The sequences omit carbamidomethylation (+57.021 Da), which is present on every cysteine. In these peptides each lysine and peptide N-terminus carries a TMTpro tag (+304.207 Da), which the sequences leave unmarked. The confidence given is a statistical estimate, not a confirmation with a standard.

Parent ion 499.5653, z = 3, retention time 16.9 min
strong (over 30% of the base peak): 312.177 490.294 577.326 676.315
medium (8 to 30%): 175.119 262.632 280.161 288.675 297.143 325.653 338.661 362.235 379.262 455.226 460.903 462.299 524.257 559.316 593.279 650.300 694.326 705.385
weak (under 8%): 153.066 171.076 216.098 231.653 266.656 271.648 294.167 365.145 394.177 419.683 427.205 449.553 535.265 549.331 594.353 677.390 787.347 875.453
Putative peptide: GQSQTS[Phospho]PDHR, probability 0.99
Modifications: phosphorylation on S6
Formula: C51[13C]7H95N18[15N]2O24P
Theoretical neutral mass: 1495.6741 Da
Error: -0.0 ppm
Taxon: Homo sapiens
Neutral mass: 1495.674 Da
Interpreted peaks:
175.119,y1
312.177,y2
427.205,y3
524.257,y4
262.632,y4++
362.235,b1
490.294,b2
577.326,b3
705.385,b4
294.167,y2-H2O
593.279,y5-H3PO4
297.143,y5-H3PO4++
694.326,y6-H3PO4
559.316,b3-H2O
875.453,b6-H3PO4
462.299,a2
549.331,a3
677.390,a4
216.098,int(QS)

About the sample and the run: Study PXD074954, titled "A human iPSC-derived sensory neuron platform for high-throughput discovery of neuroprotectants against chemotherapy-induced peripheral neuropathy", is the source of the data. Source organism: Homo sapiens. Experimental condition: run type: fraction series; extract: Fe-NTA phosphopeptide enrichment; fraction: 19. Digestion: trypsin. Instrument: Orbitrap Ascend (fragmentation by HCD).